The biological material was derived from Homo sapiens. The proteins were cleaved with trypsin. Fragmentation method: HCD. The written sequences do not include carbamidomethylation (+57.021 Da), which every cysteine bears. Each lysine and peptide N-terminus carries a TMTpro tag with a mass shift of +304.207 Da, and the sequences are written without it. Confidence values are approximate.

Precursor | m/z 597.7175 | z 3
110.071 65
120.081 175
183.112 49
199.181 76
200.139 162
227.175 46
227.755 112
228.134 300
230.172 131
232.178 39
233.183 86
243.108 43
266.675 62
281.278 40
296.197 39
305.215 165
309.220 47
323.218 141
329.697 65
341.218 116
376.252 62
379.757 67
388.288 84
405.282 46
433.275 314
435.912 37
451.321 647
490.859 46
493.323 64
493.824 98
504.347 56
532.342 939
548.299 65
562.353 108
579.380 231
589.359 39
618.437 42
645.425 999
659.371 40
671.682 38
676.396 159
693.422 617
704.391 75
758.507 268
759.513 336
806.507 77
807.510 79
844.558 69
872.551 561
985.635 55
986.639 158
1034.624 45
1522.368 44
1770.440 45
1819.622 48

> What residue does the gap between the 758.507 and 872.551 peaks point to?
The observed gap, 114.044, agrees with the residue mass of asparagine (N), 114.043.

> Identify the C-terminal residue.
Lysine, K.

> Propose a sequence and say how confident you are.
QVIINLINQK, secure

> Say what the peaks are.
internal II-CO = 199.181 | internal IN-CO = 200.139 | internal II = 227.175 | internal IN = 228.134 | internal NQ = 243.108 | intact tag = 305.215 | internal IIN = 341.218 | a1 = 405.282 | b1 = 433.275 | y1 = 451.321 | a2 = 504.347 | b2 = 532.342 | y2-NH3 = 562.353 | y2 = 579.380 | b3 = 645.425 | y3-NH3 = 676.396 | y3 = 693.422 | b4 = 758.507 | y4 = 806.507 | y4 isotope = 807.510 | a5 = 844.558 | b5 = 872.551 | b6 = 985.635

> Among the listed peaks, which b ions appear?
b1, b2, b3, b4, b5 and b6.

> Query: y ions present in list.
y1, y2, y3 and y4.

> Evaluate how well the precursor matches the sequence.
The calculated value is m/z 597.7164, and the resulting error is +1.8 ppm.

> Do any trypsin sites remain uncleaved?
The peptide contains none.